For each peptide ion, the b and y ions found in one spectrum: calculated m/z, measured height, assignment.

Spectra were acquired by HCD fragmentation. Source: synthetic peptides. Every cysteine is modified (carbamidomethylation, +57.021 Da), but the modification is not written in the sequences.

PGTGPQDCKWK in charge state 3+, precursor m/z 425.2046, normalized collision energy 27
[147.1128, 19] [y1+] | [155.0815, 19] [b2+] | [256.1292, 8] [b3+] | [311.1625, 47] [y4++] | [313.1506, 52] [b4+] | [333.1921, 25] [y2+] |
[368.6760, 5] [y5++] | [410.2034, 10] [b5+] | [461.2871, 7] [y3+] | [481.2317, 32] [y7++] | [509.7424, 51] [y8++] | [538.2620, 6] [b6+] |
[560.2662, 34] [y9++] | [564.2505, 5] [b10++] | [588.7770, 100] [y10++] | [621.3177, 27] [y4+] | [653.2889, 17] [b7+] | [736.3447, 49] [y5+] |
[813.3196, 1] [b8+] | [864.4033, 9] [y6+] | [941.4146, 4] [b9+] | [961.4560, 7] [y7+] | [1018.4775, 5] [y8+]

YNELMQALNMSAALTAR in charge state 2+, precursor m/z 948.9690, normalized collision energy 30
[175.1190, 26] [y1+] | [246.1561, 6] [y2+] | [278.1135, 83] [b2+] | [347.2037, 27] [y3+] | [407.1561, 91] [b3+] | [460.2878, 22] [y4+] |
[520.2402, 31] [b4+] | [531.3250, 16] [y5+] | [602.3621, 15] [y6+] | [651.2807, 11] [b5+] | [689.3940, 54] [y7+] | [820.4346, 34] [y8+] |
[850.3763, 5] [b7+] | [934.4775, 93] [y9+] | [1047.5615, 100] [y10+] | [1118.5986, 98] [y11+] | [1246.6572, 72] [y12+] | [1377.6978, 48] [y13+] |
[1490.7817, 14] [y14+]

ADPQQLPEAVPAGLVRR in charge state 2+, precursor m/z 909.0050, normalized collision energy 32
[175.1190, 3] [y1+] | [540.2413, 2] [b5+] | [582.8460, 3] [y11++] | [653.3253, 3] [b6+] | [768.4839, 2] [y7+] | [815.9730, 100] [y15++] |
[938.5894, 1] [y9+] | [1164.6848, 5] [y11+]

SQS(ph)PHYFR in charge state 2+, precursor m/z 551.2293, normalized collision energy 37
[175.1190, 25] [y1+] | [216.0979, 14] [b2+] | [311.6584, 21] [y4++] | [322.1874, 21] [y2+] | [360.1848, 22] [y5++] | [383.0963, 3] [b3+] |
[485.2507, 76] [y3+] | [622.3096, 32] [y4+] | [719.3624, 100] [y5+]

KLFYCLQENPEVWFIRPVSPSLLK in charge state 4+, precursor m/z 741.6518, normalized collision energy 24
[147.1128, 2] [y1+] | [242.1863, 4] [b2+] | [260.1969, 1] [y2+] | [356.6780, 5] [b5++] | [389.2547, 10] [b3+] | [413.2200, 4] [b6++] |
[477.2493, 7] [b7++] | [481.6221, 1] [y12+++] | [498.8137, 1] [y9++] | [514.6450, 1] [y13+++] | [541.7706, 9] [b8++] | [552.3181, 11] [b4+] |
[555.3557, 4] [y10++] | [590.0101, 65] [y15+++] | [598.7921, 9] [b9++] | [628.0244, 8] [y16+++] | [628.8899, 13] [y11++] | [647.3184, 2] [b10++] |
[671.0386, 1] [y17+++] | [711.8397, 3] [b11++] | [712.3487, 23] [b5+] | [713.7247, 2] [y18+++] | [721.9296, 37] [y12++] | [751.4194, 1] [y19+++] |
[761.3740, 2] [b12++] | [771.4637, 26] [y13++] | [804.7630, 2] [y20+++] | [825.4327, 19] [b6+] | [835.9850, 13] [y14++] | [840.5189, 2] [y8+] |
[859.1174, 2] [y21+++] | [884.5114, 100] [y15++] | [941.5329, 21] [y16++] | [953.4913, 16] [b7+] | [1006.0542, 18] [y17++] | [1070.0835, 2] [y18++] |
[1082.5339, 12] [b8+] | [1196.5769, 14] [b9+]

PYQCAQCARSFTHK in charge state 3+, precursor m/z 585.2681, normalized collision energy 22
[147.1128, 10] [y1+] | [261.1234, 35] [b2+] | [389.1819, 20] [b3+] | [567.7773, 15] [y9++] | [603.2958, 10] [y10++] | [683.3112, 50] [y11++] |
[735.8163, 5] [b12++] | [747.3405, 100] [y12++] | [804.3458, 20] [b13++] | [828.8721, 45] [y13++]

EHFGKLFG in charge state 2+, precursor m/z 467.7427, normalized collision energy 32
[223.1077, 74] [y2+] | [261.1577, 12] [y5++] | [267.1088, 100] [b2+] | [336.1918, 9] [y3+] | [403.2214, 42] [y7++] | [414.1772, 27] [b3+] |
[430.2267, 3] [b7++] | [464.2867, 9] [y4+] | [471.1987, 5] [b4+] | [521.3082, 29] [y5+] | [599.2936, 14] [b5+] | [668.3766, 30] [y6+] |
[712.3777, 9] [b6+]

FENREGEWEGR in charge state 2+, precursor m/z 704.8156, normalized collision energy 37
[175.1190, 36] [y1+] | [232.1404, 99] [y2+] | [277.1183, 22] [b2+] | [361.1830, 11] [y3+] | [391.1612, 29] [b3+] | [509.7387, 11] [y8++] |
[547.2623, 62] [y4+] | [566.7601, 83] [y9++] | [631.2814, 6] [y10++] | [676.3049, 17] [y5+] | [733.3264, 60] [y6+] | [862.3690, 100] [y7+] |
[1048.4482, 15] [b8+] | [1177.4908, 23] [b9+] | [1234.5123, 8] [b10+]

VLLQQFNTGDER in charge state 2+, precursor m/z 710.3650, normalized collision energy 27
[175.1190, 7] [y1+] | [213.1598, 95] [b2+] | [304.1616, 38] [y2+] | [326.2438, 22] [b3+] | [419.1885, 4] [y3+] | [419.6881, 1] [y7++] |
[454.3024, 12] [b4+] | [476.2100, 19] [y4+] | [483.7174, 4] [y8++] | [547.7467, 18] [y9++] | [577.2576, 19] [y5+] | [582.3610, 11] [b5+] |
[604.2888, 34] [y10++] | [660.8307, 8] [y11++] | [691.3005, 45] [y6+] | [729.4294, 6] [b6+] | [838.3690, 79] [y7+] | [843.4723, 2] [b7+] |
[944.5200, 2] [b8+] | [966.4276, 100] [y8+] | [1094.4861, 59] [y9+] | [1116.5684, 2] [b10+] | [1207.5702, 40] [y10+] | [1320.6543, 2] [y11+]

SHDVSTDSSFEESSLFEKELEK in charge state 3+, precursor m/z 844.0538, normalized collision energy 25
[147.1128, 13] [y1+] | [225.0982, 78] [b2+] | [276.1554, 9] [y2+] | [340.1252, 35] [b3+] | [389.2395, 4] [y3+] | [439.1936, 26] [b4+] |
[518.2820, 9] [y4+] | [526.2256, 9] [b5+] | [561.8057, 4] [y9++] | [596.7413, 4] [b11++] | [605.3217, 4] [y10++] | [646.3770, 9] [y5+] |
[661.2626, 9] [b12++] | [669.8430, 9] [y11++] | [742.3002, 9] [b7+] | [775.4196, 9] [y6+] | [829.3323, 4] [b8+] | [851.4146, 4] [y14++] |
[894.9305, 17] [y15++] | [916.3643, 9] [b9+] | [922.4880, 26] [y7+] | [952.4440, 4] [y16++] | [1002.9678, 17] [y17++] | [1035.5721, 9] [y8+] |
[1046.4839, 65] [y18++] | [1063.4327, 4] [b10+] | [1071.4609, 4] [b19++] | [1096.0181, 30] [y19++] | [1122.6041, 13] [y9+] | [1153.5315, 100] [y20++] |
[1192.4753, 13] [b11+] | [1209.6361, 13] [y10+] | [1338.6787, 9] [y11+] | [1467.7213, 9] [y12+]

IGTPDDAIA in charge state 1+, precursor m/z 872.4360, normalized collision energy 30
[171.1128, 10] [b2+] | [203.1390, 3] [y2+] | [272.1605, 20] [b3+] | [484.2402, 100] [b5+] | [599.2672, 13] [b6+] | [601.2828, 84] [y6+] |
[670.3043, 44] [b7+] | [702.3304, 14] [y7+] | [783.3883, 18] [b8+]

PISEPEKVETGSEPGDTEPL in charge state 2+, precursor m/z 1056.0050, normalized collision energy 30
[132.1019, 4] [y1+] | [229.1547, 100] [y2+] | [358.1973, 2] [y3+] | [427.2187, 2] [b4+] | [728.3461, 20] [y7+] | [781.4091, 1] [b7+] |
[880.4775, 4] [b8+] | [1009.5201, 3] [b9+] | [1110.5677, 2] [b10+] | [1254.6212, 3] [b12+] | [1383.6638, 11] [b13+] | [1882.8552, 2] [b18+]

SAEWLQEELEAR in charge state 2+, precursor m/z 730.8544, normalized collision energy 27
[159.0764, 40] [b2+] | [175.1190, 8] [y1+] | [246.1561, 24] [y2+] | [288.1190, 54] [b3+] | [375.1987, 21] [y3+] | [437.7169, 4] [y7++] |
[474.1983, 39] [b4+] | [488.2827, 18] [y4+] | [494.2589, 4] [y8++] | [587.2824, 33] [b5+] | [617.3253, 27] [y5+] | [651.8199, 4] [y10++] |
[687.3384, 2] [y11++] | [715.3409, 4] [b6+] | [746.3679, 50] [y6+] | [844.3835, 3] [b7+] | [874.4265, 100] [y7+] | [973.4261, 2] [b8+] |
[987.5106, 69] [y8+] | [1086.5103, 1] [b9+] | [1173.5898, 26] [y9+] | [1302.6324, 5] [y10+]

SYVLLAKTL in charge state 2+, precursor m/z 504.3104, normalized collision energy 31
[132.1019, 6] [y1+] | [233.1496, 12] [y2+] | [251.1026, 100] [b2+] | [329.7285, 1] [y6++] | [350.1711, 46] [b3+] | [361.2445, 22] [y3+] |
[379.2627, 2] [y7++] | [432.2816, 28] [y4+] | [463.2551, 10] [b4+] | [545.3657, 36] [y5+] | [576.3392, 2] [b5+] | [647.3763, 2] [b6+] |
[658.4498, 42] [y6+] | [757.5182, 25] [y7+] | [876.5189, 3] [b8+]